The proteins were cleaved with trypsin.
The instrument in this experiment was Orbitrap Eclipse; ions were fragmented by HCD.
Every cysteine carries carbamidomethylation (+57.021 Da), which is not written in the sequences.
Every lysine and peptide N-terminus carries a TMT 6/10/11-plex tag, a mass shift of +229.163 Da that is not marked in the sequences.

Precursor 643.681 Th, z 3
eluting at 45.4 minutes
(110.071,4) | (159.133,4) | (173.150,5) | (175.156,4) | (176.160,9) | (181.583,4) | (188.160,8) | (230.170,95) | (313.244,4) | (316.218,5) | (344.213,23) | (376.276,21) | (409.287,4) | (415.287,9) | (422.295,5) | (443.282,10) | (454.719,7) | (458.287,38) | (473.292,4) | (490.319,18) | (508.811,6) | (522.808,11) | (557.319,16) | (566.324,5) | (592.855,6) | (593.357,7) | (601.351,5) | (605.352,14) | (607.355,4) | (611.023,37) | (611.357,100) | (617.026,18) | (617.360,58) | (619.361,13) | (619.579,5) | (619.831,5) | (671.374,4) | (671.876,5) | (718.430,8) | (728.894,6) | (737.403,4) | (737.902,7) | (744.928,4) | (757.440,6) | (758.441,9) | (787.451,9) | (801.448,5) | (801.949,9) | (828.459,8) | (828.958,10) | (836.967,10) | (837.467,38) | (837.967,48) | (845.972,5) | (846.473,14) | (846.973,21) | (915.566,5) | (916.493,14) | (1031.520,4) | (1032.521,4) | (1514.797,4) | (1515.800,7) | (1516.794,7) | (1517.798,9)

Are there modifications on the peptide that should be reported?
Yes, it carries phosphorylation on S6.

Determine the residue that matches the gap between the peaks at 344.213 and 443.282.
With a residue mass of 99.068, valine (V) matches the gap of 99.069.

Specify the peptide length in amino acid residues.
The peptide is 10 residues long.

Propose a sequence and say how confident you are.
NVKDES[Phospho]VENK - near certain

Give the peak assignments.
230.170 -> intact tag, 316.218 -> a1, 344.213 -> b1, 376.276 -> y1, 415.287 -> a2, 443.282 -> b2, 458.287 -> b4 2+, 473.292 -> y2-NH3, 490.319 -> y2, 522.808 -> b5 2+, 557.319 -> b6-H3PO4 2+, 601.351 -> y3-H2O, 611.023 -> prec-H3PO4 3+, 619.361 -> y3, 671.374 -> b8-H3PO4 2+, 671.876 -> b8-H3PO4 2+ isotope, 718.430 -> y4, 787.451 -> y5-H3PO4, 915.566 -> b4, 916.493 -> y6-H3PO4, 1031.520 -> y7-H3PO4, 1032.521 -> y7-H3PO4 isotope

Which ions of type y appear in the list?
y1, y2, y3 and y4.

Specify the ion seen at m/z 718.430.
The peak at m/z 718.430 is assigned to y4, which represents the last 4 residues (VENK), charge 1+.

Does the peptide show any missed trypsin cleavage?
1 left uncut: after K3.

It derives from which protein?
Serine/threonine protein kinase, putative (PF3D7_1450000, Q8IKX5), residues 15 to 24.